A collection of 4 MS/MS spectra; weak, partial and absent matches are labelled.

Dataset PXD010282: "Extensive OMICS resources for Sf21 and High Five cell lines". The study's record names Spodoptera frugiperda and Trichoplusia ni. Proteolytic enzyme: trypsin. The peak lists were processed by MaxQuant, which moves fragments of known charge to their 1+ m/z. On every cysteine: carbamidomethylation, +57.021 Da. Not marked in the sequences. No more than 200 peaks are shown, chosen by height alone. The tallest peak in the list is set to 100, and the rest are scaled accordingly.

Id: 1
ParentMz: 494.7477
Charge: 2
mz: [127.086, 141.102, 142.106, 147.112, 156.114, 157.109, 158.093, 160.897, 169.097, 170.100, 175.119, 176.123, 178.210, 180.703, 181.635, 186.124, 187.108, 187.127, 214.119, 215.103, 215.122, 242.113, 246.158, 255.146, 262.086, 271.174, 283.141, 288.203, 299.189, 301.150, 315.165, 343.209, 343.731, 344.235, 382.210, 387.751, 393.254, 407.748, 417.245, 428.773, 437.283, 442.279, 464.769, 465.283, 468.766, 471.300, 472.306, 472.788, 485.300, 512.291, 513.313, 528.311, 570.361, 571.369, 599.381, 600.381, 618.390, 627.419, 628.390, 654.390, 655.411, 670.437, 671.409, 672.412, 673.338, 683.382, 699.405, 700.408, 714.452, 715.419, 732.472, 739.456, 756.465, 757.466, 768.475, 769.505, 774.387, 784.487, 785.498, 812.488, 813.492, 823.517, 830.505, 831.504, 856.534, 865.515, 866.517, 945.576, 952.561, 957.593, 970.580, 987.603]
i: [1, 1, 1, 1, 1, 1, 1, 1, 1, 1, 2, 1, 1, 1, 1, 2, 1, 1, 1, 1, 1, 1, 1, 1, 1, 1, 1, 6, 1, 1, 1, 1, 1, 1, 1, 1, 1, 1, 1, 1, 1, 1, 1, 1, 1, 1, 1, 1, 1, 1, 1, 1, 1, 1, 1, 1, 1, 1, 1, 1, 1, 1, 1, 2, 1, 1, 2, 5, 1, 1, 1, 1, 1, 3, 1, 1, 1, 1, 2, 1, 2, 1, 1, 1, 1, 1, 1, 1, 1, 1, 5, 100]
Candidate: DVTCAVAPR (low, 60%) or other (low, 40%)
Fragment assignments:
- y1+, 175.119
- y3+, 343.209
- y4+, 442.279
- y5+, 513.313
- y6+, 673.338
- y7+, 774.387
- b2+, 215.103
- y1-H2O+, 157.109
- y1-NH3+, 158.093
- y2-NH3+, 255.146
- a2+, 187.108
- y1+ 13C, 176.123

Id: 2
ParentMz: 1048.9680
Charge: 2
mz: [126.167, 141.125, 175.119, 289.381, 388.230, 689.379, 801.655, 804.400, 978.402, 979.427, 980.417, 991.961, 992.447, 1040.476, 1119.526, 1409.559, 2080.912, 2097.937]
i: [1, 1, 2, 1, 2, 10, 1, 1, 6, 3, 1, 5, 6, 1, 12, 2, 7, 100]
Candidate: RSYPEEDTDVCNKGDGVR (low, 60%) or other (low, 40%)
Fragment assignments:
- y1+, 175.119
- y10+, 1119.526
- b8+, 978.402
- p-NH3++, 1040.476

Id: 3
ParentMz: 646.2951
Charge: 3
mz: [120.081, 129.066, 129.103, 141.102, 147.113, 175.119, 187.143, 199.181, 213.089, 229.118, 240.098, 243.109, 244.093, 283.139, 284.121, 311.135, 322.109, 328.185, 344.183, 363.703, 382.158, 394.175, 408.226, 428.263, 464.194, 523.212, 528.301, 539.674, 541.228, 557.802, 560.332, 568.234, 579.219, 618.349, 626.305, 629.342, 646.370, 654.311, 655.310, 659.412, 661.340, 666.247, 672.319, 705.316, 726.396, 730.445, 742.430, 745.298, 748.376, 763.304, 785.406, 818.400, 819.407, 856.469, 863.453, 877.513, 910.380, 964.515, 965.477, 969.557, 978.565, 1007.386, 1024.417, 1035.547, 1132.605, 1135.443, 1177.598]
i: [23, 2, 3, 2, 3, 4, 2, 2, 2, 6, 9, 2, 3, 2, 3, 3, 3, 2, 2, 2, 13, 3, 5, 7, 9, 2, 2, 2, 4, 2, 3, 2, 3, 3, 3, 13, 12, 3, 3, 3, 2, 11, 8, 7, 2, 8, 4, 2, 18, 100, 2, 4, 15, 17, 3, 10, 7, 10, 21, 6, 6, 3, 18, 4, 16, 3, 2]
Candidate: EQATELLQNFPSDCER (very high, 99%)
Elemental formula: C80H125N23O31S
Cleavages seen: 9 of 15
Fragment assignments:
- y1+, 175.119
- y3+, 464.194
- y4+, 579.219
- y5+, 666.247
- y6+, 763.304
- y6++, 382.158
- y7+, 910.380
- y8+, 1024.417
- b6+, 672.319
- b7+, 785.406
- y6-H2O+, 745.298
- y8-NH3+, 1007.386
- y9-NH3+, 1135.443
- y9-NH3++, 568.234
- b2-H2O+, 240.098
- b3-H2O+, 311.135
- b5-H2O+, 541.228
- b6-H2O+, 654.311
- int QN, 243.109
- int TEL, 344.183
- imm F, 120.081

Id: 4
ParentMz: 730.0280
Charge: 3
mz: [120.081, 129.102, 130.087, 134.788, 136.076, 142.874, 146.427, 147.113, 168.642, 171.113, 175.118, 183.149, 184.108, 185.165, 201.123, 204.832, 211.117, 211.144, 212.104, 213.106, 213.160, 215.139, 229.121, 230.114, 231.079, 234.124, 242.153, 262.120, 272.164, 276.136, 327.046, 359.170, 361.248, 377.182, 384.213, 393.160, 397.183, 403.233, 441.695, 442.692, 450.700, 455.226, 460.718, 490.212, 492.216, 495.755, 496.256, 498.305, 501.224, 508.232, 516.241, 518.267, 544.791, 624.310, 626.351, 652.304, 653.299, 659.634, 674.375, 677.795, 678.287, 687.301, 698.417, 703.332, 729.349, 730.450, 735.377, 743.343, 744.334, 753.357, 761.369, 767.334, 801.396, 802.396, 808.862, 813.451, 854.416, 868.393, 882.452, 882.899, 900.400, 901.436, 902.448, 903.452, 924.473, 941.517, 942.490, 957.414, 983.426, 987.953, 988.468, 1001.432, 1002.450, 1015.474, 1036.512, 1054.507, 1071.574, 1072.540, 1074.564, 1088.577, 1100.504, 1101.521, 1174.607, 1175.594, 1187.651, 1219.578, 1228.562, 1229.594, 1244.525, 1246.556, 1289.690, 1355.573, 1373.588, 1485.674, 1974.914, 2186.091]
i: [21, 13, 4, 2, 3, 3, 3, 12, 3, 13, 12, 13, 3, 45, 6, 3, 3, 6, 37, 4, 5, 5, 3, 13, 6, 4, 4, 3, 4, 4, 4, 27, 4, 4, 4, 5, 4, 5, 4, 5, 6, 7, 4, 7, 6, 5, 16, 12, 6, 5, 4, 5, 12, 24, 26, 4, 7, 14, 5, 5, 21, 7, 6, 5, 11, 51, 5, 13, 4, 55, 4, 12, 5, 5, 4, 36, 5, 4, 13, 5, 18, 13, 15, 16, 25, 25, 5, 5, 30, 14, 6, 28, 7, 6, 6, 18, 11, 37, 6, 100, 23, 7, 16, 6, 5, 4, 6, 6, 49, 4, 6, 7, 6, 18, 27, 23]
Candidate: [Gln->pyro-Glu]-QRLDQEM[Oxidation]TVFQDSLHTLK (very high, 99%)
Elemental formula: C94H150N26O32S
Cleavages seen: 12 of 17
Fragment assignments:
- y1+, 147.113
- y3+, 361.248
- y4+, 498.305
- y6+, 698.417
- y7+, 813.451
- y8+, 941.517
- y9+, 1088.577
- y9++, 544.791
- y10+, 1187.651
- b4+, 496.256
- b5+, 624.310
- b6+, 753.357
- b6++, 377.182
- b7+, 900.400
- b7++, 450.700
- b8+, 1001.432
- b8++, 501.224
- b9+, 1100.504
- y1-H2O+, 129.102
- y1-NH3+, 130.087
- y8-NH3+, 924.473
- b7-H2O++, 441.695
- b8-H2O+, 983.426
- b8-H2O++, 492.216
- b9-CH4SO+, 1036.512
- imm F, 120.081